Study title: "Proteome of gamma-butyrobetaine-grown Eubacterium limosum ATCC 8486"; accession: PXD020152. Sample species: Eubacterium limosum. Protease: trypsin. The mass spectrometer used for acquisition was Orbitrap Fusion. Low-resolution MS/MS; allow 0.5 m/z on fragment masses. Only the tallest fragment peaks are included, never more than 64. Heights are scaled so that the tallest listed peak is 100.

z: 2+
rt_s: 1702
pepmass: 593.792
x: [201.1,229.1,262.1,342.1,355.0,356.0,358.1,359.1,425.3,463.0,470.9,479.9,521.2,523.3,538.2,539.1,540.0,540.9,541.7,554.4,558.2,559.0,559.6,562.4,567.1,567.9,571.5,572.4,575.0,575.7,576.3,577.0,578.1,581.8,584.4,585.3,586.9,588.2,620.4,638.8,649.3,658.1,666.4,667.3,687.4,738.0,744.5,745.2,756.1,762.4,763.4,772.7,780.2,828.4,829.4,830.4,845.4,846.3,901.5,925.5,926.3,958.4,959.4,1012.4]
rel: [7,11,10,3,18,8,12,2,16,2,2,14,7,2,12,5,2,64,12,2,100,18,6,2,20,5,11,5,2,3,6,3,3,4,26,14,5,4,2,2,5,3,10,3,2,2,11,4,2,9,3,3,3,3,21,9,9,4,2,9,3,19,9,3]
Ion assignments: y2+ +SR = 262.1, y3+ +Y = 425.3, y4+ +I = 538.2, y5+ +Q = 666.4, y6+ +Y = 829.4, y7+ +E = 958.4, y7++ = 479.9, b2+ +DL = 229.1, b3+ +E = 358.1, b4+ +Y = 521.2, b6+ +QI = 762.4, b7+ +Y = 925.5, b8+ +S = 1012.4, a2+ = 201.1, b3+ M+1 = 359.1, y4+ M+1 = 539.1, y5+ M+1 = 667.3, b6+ M+1 = 763.4, y6+ M+1 = 830.4, b7+ M+1 = 926.3, y7+ M+1 = 959.4
Putative peptide: DLEYQIYSR
Certainty: 0.99
Chemical formula: C53H79N13O18 | Calculated monoisotopic mass: 1185.5666 Da | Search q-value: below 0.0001 | Measured neutral mass: 1185.569 Da